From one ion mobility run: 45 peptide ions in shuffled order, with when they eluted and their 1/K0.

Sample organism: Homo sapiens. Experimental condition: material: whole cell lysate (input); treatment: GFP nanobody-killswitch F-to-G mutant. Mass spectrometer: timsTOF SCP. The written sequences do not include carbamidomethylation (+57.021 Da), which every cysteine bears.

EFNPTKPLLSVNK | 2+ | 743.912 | 34.0 min | 1.024
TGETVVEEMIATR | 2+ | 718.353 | 40.9 min | 0.984
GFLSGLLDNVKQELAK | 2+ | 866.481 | 57.1 min | 1.186
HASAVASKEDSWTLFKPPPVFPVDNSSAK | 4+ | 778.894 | 44.9 min | 0.946
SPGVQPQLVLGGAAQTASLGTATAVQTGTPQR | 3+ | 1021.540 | 44.7 min | 1.252
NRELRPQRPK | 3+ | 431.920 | 10.8 min | 0.776
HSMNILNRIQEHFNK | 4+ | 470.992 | 32.9 min | 0.755
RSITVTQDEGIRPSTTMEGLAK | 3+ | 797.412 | 30.2 min | 0.981
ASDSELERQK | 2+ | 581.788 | 11.0 min | 0.906
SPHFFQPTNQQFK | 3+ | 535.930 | 28.7 min | 0.821
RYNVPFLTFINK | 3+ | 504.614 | 48.4 min | 0.784
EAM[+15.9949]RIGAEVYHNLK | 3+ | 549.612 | 27.9 min | 0.835
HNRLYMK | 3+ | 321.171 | 11.4 min | 0.661
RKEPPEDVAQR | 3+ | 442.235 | 11.1 min | 0.771
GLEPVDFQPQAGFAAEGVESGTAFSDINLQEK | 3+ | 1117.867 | 53.2 min | 1.236
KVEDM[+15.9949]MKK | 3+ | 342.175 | 11.7 min | 0.655
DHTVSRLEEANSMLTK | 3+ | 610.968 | 27.3 min | 0.837
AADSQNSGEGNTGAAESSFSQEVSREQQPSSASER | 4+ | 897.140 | 25.0 min | 1.039
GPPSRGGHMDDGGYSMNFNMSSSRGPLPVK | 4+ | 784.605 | 34.2 min | 1.034
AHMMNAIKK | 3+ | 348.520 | 11.7 min | 0.651
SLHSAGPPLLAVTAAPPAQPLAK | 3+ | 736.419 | 41.8 min | 0.945
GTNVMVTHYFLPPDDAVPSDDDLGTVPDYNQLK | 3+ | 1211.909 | 49.7 min | 1.143
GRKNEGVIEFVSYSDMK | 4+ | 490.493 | 34.5 min | 0.810
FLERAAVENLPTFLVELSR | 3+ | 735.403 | 59.1 min | 0.900
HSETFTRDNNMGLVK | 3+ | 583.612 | 21.2 min | 0.887
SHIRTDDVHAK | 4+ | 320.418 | 10.6 min | 0.664
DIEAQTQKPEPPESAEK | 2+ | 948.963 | 17.0 min | 1.161
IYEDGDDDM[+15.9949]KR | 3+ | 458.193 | 13.3 min | 0.761
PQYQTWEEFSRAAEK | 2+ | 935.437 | 33.7 min | 1.135
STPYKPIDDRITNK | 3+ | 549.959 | 18.8 min | 0.820
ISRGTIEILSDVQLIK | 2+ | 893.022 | 47.7 min | 1.124
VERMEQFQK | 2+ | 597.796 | 15.0 min | 0.920
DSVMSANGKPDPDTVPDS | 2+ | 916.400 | 23.8 min | 1.109
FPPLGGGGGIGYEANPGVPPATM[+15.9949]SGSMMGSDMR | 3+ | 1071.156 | 46.3 min | 1.101
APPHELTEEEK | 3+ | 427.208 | 13.4 min | 0.722
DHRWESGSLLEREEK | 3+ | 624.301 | 22.3 min | 0.928
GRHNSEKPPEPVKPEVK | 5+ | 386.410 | 12.2 min | 0.755
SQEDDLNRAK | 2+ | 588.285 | 11.2 min | 0.896
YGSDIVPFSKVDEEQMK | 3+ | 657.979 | 35.9 min | 0.873
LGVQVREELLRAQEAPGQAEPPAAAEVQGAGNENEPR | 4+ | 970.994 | 36.4 min | 1.183
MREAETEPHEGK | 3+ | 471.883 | 10.8 min | 0.779
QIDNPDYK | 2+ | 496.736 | 13.5 min | 0.846
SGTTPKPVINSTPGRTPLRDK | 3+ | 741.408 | 18.8 min | 0.999
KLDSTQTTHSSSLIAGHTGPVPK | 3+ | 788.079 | 20.7 min | 1.038
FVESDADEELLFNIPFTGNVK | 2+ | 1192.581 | 58.6 min | 1.285